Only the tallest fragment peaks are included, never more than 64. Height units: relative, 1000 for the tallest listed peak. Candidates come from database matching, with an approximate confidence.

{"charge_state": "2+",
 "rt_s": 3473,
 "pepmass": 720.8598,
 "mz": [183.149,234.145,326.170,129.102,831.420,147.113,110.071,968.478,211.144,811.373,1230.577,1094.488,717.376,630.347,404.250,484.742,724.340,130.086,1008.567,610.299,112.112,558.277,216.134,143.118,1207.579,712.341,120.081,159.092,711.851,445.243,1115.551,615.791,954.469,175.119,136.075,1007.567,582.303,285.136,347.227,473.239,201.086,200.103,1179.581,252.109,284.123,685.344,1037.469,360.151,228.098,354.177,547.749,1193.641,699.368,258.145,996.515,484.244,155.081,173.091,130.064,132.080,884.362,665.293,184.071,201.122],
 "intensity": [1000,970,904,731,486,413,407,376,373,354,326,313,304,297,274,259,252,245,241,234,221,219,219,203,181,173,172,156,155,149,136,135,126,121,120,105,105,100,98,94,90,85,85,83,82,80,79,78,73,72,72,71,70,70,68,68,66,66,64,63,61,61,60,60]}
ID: [Delta:H(2)C(2)]-ALDFHNSPEGISK
Confidence in the match: 0.75
Competing matches: none close
Ion assignments: 110.071 -> immonium H; 120.081 -> immonium F; 129.102 -> y1-H2O; 130.086 -> y1-NH3; 147.113 -> y1; 183.149 -> a2; 201.122 -> IS internal; 211.144 -> b2; 216.134 -> y2-H2O; 234.145 -> y2; 252.109 -> HN internal; 258.145 -> GIS internal; 284.123 -> PEG internal; 285.136 -> FH internal; 326.170 -> b3; 347.227 -> y3; 404.250 -> y4; 445.243 -> a4; 473.239 -> b4; 484.244 -> PEGIS internal; 484.742 -> y9++; 547.749 -> b10++; 558.277 -> y10++; 582.303 -> a5; 610.299 -> b5; 615.791 -> y11++; 630.347 -> y6; 699.368 -> y7-H2O; 711.851 -> parent-H2O++; 712.341 -> parent-NH3++; 717.376 -> y7; 724.340 -> b6; 811.373 -> b7; 831.420 -> y8; 968.478 -> y9; 1037.469 -> b9; 1094.488 -> b10; 1115.551 -> y10; 1179.581 -> a11; 1207.579 -> b11; 1230.577 -> y11

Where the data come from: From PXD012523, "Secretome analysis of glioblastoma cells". In terms of species, the sample is from Homo sapiens. Conditions of this sample: strain: LN308 glioblastoma cell line; material: conditioned medium (secretome); medium: serum-free DMEM; extract: ethanol-precipitated proteins, tryptic digest. The peptides result from digestion with trypsin. MS/MS on Q Exactive, fragmentation by HCD.